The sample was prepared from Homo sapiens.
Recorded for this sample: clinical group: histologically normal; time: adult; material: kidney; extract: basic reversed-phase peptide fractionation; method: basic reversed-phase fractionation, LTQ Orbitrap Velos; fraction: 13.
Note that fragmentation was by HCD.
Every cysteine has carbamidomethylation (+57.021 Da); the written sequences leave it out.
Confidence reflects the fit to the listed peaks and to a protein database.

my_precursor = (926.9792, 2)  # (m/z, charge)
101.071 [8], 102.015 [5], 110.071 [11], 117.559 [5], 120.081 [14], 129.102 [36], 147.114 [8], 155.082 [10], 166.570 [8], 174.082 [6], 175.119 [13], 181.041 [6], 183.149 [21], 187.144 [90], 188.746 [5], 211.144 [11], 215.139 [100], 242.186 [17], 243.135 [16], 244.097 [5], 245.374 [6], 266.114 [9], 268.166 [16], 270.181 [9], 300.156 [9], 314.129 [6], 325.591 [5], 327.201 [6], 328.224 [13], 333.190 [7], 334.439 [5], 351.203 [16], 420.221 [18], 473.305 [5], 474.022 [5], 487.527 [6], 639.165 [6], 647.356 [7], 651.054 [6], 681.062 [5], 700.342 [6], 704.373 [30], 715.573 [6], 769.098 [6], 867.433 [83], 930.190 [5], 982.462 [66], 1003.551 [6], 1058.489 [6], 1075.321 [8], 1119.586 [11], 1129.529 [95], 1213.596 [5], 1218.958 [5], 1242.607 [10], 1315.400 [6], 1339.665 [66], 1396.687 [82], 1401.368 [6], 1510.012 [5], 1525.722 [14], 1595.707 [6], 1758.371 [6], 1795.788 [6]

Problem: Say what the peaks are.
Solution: 175.119 -> y1 +R; 333.190 -> y3 +GT; 420.221 -> y4 +S; 704.373 -> y7 +GNI; 867.433 -> y8 +Y; 982.462 -> y9 +D; 1129.529 -> y10 +F; 1242.607 -> y11 +I; 1339.665 -> y12 +P; 1396.687 -> y13 +G; 1525.722 -> y14 +E; 215.139 -> b2 +TL; 328.224 -> b3 +L; 187.144 -> a2; 155.082 -> int. GP; 183.149 -> int. PI-CO; 211.144 -> int. PI; 243.135 -> int. LE; 268.166 -> int. GPI; 300.156 -> int. LEG; 120.081 -> immonium F

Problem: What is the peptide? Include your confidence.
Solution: TLLEGPIFDYGNISGTR (firm, 99%)

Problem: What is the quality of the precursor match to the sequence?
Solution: The error is +3.9 ppm relative to the theoretical m/z of 926.9756.